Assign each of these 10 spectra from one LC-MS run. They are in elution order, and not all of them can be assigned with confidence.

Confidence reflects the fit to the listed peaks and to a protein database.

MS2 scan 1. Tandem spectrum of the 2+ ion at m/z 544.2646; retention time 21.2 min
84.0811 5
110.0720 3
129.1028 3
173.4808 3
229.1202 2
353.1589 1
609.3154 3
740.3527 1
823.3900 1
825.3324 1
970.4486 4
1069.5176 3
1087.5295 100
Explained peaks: imm. K-NH3 84.0811; imm. H 110.0720; y2-H2O 229.1202; b5 609.3154; b6 740.3527; b7-H2O 823.3900; b8 970.4486
Candidate: KQSQHMTEV, probability 90%
Share of listed intensity explained: 15% | Bond coverage: 3 of 8 | Precursor neutral mass: 1086.515 Da | Order taken from the database: K1-H5, T7-E8

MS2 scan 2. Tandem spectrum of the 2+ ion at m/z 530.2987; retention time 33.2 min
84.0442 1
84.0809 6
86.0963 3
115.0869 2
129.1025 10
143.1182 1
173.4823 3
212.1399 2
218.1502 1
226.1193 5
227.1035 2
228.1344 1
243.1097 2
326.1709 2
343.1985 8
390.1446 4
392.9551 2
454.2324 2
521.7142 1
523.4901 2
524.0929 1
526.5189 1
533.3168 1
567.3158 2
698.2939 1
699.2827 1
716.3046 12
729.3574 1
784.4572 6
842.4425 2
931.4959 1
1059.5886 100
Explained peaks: imm. E-H2O 84.0442; imm. K-NH3 84.0809; imm. L/I 86.0963; b2-CH4SO 212.1399; y2 218.1502; b4-NH3++ 243.1097; b6 729.3574; y7 784.4572; b7 842.4425; y8 931.4959; precursor 1059.5886
Candidate: KM(+15.99)PEINIKA, probability 90%
Share of listed intensity explained: 67% | Bond coverage: 4 of 8 | Precursor neutral mass: 1058.583 Da | Order taken from the database: P3-N6, K8-A9

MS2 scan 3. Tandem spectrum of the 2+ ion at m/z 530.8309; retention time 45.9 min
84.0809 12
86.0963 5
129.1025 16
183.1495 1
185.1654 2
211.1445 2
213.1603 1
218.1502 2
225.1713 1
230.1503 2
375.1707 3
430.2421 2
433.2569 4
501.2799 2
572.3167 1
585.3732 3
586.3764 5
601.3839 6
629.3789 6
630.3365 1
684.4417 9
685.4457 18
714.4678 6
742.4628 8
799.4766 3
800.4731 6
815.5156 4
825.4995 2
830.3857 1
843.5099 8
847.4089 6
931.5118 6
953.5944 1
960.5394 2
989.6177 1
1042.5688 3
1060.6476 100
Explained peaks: imm. K-NH3 84.0809; imm. L/I 86.0963; y2 218.1502; b3 433.2569; a5 601.3839; b5 629.3789; a6 714.4678; b6 742.4628; a7 815.5156; b7-H2O 825.4995; b7 843.5099; b8-H2O 953.5944; precursor 1060.6476
Candidate: RLYPVLTKA, probability 90%
Share of listed intensity explained: 63% | Bond coverage: 4 of 8 | Precursor neutral mass: 1059.647 Da | Order taken from the database: R1-Y3, P4-V5, K8-A9

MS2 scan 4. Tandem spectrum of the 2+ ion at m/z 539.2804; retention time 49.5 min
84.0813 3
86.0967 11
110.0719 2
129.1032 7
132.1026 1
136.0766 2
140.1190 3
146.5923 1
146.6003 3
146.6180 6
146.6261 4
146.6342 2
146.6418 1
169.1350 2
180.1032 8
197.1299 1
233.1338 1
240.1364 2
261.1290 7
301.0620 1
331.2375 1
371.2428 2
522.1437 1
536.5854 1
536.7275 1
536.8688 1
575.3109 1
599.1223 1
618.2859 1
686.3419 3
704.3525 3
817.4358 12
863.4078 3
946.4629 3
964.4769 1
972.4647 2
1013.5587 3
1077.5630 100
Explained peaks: imm. K-NH3 84.0813; imm. L/I 86.0967; y1 132.1026; b2-CH4SO 197.1299; a2 233.1338; b2 261.1290; y3 331.2375; y5 575.3109; b5 618.2859; y6-H2O 686.3419; y6 704.3525; y7 817.4358; b8 946.4629; y8 964.4769; precursor 1077.5630
Candidate: IM(+15.99)IEDEKAL, probability 99%
Share of listed intensity explained: 73% | Bond coverage: 7 of 8 | Precursor neutral mass: 1076.546 Da | Order taken from the database: K7-A8

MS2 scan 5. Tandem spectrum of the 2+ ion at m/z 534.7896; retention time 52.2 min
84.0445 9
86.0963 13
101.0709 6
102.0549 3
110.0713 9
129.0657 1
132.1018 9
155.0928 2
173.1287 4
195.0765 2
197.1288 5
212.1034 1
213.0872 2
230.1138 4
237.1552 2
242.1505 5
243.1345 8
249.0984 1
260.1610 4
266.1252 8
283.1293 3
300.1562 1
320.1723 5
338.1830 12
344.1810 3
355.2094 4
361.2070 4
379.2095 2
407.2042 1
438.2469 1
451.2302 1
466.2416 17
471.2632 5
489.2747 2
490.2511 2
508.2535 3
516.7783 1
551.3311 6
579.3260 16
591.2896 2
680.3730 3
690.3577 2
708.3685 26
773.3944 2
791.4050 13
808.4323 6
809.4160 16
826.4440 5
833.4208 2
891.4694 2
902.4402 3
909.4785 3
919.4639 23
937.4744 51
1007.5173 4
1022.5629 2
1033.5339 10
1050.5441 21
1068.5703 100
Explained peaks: imm. E-H2O 84.0445; imm. L/I 86.0963; imm. Q 101.0709; imm. E 102.0549; imm. H 110.0713; y1 132.1018; a2 173.1287; int(TQ-H2O) 212.1034; int(TQ) 230.1138; y2-H2O 242.1505; y2-NH3 243.1345; y2 260.1610; int(HQ) 266.1252; b3-H2O 320.1723; b3 338.1830; y3-NH3 344.1810; y3 361.2070; int(LHQ) 379.2095; a4 438.2469; b4 466.2416; y4 490.2511; int(HQIE) 508.2535; a5 551.3311; b5 579.3260; a6 680.3730; b6-H2O 690.3577; b6 708.3685; b7-H2O 791.4050; b7 809.4160; a8 909.4785; b8-H2O 919.4639; b8 937.4744; precursor 1068.5703
Candidate: SLHQIETQL, probability 99%
Share of listed intensity explained: 81% | Bond coverage: 6 of 8 | Precursor neutral mass: 1067.565 Da | Order taken from the database: S1-H3

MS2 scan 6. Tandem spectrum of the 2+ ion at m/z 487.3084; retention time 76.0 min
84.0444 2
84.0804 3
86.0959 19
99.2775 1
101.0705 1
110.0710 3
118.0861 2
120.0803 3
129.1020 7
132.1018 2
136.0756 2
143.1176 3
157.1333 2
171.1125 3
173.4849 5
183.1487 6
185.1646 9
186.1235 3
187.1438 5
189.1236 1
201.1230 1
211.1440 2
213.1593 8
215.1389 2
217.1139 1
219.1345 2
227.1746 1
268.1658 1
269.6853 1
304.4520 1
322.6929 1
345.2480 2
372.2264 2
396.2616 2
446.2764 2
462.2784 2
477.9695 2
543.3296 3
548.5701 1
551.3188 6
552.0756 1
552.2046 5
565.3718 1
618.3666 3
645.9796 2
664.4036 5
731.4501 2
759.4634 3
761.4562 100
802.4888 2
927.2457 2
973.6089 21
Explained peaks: imm. K-NH3 84.0804; imm. L/I 86.0959; y1 118.0861; imm. F 120.0803; int(LG-CO) 143.1176; int(LG) 171.1125; int(LP-CO) 183.1487; a2 185.1646; int(GK) 186.1235; y2-H2O 201.1230; int(LP) 211.1440; b2 213.1593; y2 219.1345; int(PLG) 268.1658; y7-H2O++ 372.2264; int(PLGK) 396.2616; int(LGKF) 446.2764; int(PLGKF) 543.3296; y5 551.3188; y6 664.4036; y7 761.4562; precursor 973.6089
Candidate: VLPLGKFTV, probability 98%
Share of listed intensity explained: 76% | Bond coverage: 5 of 8 | Precursor neutral mass: 972.602 Da | Order taken from the database: V1-L2, G5-F7

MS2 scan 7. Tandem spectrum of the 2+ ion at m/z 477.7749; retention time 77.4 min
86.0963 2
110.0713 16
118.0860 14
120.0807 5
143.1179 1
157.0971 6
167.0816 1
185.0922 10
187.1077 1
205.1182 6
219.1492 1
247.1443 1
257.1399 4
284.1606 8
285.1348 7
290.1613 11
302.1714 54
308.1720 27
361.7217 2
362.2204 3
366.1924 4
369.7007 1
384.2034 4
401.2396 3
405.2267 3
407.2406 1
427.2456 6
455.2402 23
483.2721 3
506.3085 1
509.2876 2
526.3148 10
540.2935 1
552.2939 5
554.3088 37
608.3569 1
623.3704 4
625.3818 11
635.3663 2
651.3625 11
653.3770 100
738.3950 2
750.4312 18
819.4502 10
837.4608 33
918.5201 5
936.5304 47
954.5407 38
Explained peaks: imm. L/I 86.0963; imm. H 110.0713; y1 118.0860; imm. F 120.0807; a2 143.1179; int(PS-CO) 157.0971; int(PS-H2O) 167.0816; int(PS) 185.0922; y2-H2O 187.1077; y2 205.1182; int(FV-CO) 219.1492; int(FV) 247.1443; int(HF-CO) 257.1399; y3-H2O 284.1606; int(HF) 285.1348; b3-H2O 290.1613; y3 302.1714; b3 308.1720; int(HFV) 384.2034; y4 401.2396; a4 427.2456; b4 455.2402; int(HFVV) 483.2721; a5 526.3148; b5 554.3088; a6 625.3818; b6-H2O 635.3663; b6 653.3770; b7 750.4312; b8-H2O 819.4502; b8 837.4608; precursor 954.5407
Candidate: GLHFVVPSV, probability 99%
Share of listed intensity explained: 84% | Bond coverage: 6 of 8 | Precursor neutral mass: 953.535 Da | Order taken from the database: G1-H3

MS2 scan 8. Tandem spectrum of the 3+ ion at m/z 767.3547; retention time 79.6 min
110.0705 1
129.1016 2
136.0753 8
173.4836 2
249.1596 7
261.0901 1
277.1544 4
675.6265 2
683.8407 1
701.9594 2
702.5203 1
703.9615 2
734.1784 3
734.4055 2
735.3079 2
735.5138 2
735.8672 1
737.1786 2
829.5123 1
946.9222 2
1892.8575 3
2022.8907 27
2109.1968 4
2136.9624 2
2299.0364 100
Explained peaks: imm. Y 136.0753; a2 249.1596; b2 277.1544; y15++ 946.9222; y15 1892.8575; y17 2136.9624
Candidate: YLMEEDEDAYKKQFSQYI, probability 60%
Precursor neutral mass: 2299.042 Da

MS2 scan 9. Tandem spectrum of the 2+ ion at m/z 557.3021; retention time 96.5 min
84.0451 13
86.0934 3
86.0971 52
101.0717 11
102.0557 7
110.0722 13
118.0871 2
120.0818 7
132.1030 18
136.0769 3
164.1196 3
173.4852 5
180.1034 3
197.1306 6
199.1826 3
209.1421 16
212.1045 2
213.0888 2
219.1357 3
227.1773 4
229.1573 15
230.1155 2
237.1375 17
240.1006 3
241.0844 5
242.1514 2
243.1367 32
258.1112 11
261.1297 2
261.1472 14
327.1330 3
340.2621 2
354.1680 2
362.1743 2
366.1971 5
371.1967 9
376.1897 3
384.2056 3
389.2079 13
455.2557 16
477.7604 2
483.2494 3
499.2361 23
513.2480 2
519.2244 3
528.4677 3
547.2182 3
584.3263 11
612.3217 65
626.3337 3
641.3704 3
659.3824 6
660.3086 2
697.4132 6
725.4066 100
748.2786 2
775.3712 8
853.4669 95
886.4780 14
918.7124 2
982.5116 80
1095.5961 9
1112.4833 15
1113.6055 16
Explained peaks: imm. E-H2O 84.0451; imm. L/I 86.0971; imm. Q 101.0717; imm. E 102.0557; imm. H 110.0722; imm. F 120.0818; y1 132.1030; int(LI-CO) 199.1826; a2 209.1421; int(LI) 227.1773; int(QE-CO) 230.1155; b2 237.1375; int(QE-H2O) 240.1006; int(IQ) 242.1514; y2-H2O 243.1367; int(QE) 258.1112; y2 261.1472; int(VFD) 362.1743; b3-H2O 366.1971; y3-H2O 371.1967; int(FDL) 376.1897; b3 384.2056; y3 389.2079; b8-NH3++ 483.2494; b4 499.2361; a5 584.3263; b5 612.3217; a6 697.4132; b6 725.4066; b7 853.4669; b8 982.5116; precursor 1113.6055
Candidate: HVFDLIQEL, probability 99%
Share of listed intensity explained: 81% | Bond coverage: 7 of 8 | Precursor neutral mass: 1112.590 Da | Order taken from the database: H1-V2

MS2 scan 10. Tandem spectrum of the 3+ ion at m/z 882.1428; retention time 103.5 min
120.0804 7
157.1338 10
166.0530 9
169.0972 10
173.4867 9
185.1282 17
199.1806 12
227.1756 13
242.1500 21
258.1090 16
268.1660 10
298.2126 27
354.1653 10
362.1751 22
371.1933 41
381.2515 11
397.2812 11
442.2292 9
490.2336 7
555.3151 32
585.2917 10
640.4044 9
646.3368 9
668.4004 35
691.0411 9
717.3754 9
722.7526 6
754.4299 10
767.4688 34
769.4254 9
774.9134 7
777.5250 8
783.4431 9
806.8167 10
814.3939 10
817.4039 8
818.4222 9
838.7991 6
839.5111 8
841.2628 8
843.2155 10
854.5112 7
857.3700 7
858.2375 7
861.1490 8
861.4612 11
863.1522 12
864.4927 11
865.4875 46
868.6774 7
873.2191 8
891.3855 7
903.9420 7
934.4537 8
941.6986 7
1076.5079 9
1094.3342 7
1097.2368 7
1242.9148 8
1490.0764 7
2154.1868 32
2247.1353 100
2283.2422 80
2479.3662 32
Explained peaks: imm. F 120.0804; y1 166.0530; a2 199.1806; b2 227.1756; int(AVP) 268.1660; b3 298.2126; y3 362.1751; int(IAVP) 381.2515; b4 397.2812; y4 490.2336; y5 646.3368; y6 717.3754; b8 777.5250; y7 818.4222; y16++ 934.4537; y9 1076.5079; b21 2283.2422; b23 2479.3662
Candidate: LIAVPAVLPSFTPYVEETARQPVM(+15.99), probability 90%
Share of listed intensity explained: 30% | Bond coverage: 11 of 23 | Precursor neutral mass: 2643.407 Da | Order taken from the database: P5-L8, P9-V15, P22-V23

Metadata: In terms of species, the sample is from Homo sapiens. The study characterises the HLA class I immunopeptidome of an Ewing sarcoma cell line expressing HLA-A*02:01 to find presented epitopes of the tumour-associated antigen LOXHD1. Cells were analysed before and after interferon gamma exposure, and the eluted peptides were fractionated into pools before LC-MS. Sample details: run type: fraction series; strain: SK-N-MC expressing HLA-A*02:01; material: cells; health: Ewing sarcoma; treatment: untreated; extract: HLA class I peptides (bb7.2 immunoprecipitation); fraction: 9. The analysis was done without digesting the sample with a protease. Note that the instrument was Orbitrap Fusion.